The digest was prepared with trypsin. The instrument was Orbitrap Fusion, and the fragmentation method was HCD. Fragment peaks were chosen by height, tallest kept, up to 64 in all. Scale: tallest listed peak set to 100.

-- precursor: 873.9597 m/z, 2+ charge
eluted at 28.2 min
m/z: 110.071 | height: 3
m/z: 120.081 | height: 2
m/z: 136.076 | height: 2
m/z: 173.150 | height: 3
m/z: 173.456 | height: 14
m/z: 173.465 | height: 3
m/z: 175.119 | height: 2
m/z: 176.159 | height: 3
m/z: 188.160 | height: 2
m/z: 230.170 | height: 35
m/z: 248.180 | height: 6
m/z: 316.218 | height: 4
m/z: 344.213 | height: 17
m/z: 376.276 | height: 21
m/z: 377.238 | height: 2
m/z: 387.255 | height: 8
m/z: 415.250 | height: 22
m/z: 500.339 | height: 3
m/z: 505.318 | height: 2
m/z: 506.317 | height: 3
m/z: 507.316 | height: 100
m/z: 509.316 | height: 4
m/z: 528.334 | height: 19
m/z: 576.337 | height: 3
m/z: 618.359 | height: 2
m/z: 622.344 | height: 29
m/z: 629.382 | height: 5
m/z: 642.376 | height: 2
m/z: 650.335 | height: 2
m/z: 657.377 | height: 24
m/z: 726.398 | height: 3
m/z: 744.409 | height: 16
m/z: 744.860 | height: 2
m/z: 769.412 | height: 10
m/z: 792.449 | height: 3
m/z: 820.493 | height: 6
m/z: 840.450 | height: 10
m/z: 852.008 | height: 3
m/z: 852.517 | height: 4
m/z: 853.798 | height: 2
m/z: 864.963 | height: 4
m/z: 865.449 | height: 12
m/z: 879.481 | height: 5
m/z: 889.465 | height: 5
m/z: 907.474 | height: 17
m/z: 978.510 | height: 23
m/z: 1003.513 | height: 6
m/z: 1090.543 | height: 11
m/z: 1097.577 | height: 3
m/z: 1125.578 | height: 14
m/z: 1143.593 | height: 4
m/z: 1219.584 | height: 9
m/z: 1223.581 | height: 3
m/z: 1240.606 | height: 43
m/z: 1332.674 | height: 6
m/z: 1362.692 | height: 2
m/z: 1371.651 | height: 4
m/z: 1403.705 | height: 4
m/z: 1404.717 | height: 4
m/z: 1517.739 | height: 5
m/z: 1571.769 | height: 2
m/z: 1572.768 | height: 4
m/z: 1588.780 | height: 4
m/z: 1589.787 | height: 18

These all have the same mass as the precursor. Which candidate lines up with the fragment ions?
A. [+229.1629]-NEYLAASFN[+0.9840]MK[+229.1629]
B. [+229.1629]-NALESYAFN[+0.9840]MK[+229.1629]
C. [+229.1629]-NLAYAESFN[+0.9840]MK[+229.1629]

Answer B: [+229.1629]-NALESYAFN[+0.9840]MK[+229.1629]. b and y ions with a match: 10 for A, 20 for B and 12 for C.

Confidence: very strong
Fragment assignments:
immonium F 120.08
immonium Y 136.08
tag ion 230.17
a1+ 316.22
b1+ 344.21
y1+ 376.28
a2+ 387.26
b2+ 415.25
a3+ 500.34
y2+ 507.32
b3+ 528.33
y3+ 622.34
a4+ 629.38
b4+ 657.38
b5-H2O+ 726.40
b5+ 744.41
y4+ 769.41
y5+ 840.45
p-H2O++ 864.96
p-NH3++ 865.45
a6+ 879.48
b6-H2O+ 889.47
b6+ 907.47
b7+ 978.51
y6+ 1003.51
y7+ 1090.54
a8+ 1097.58
b8+ 1125.58
y8+ 1219.58
b9-NH3+ 1223.58
b9+ 1240.61
y9+ 1332.67
b10+ 1371.65
y10+ 1403.71
y10+ isotope 1404.72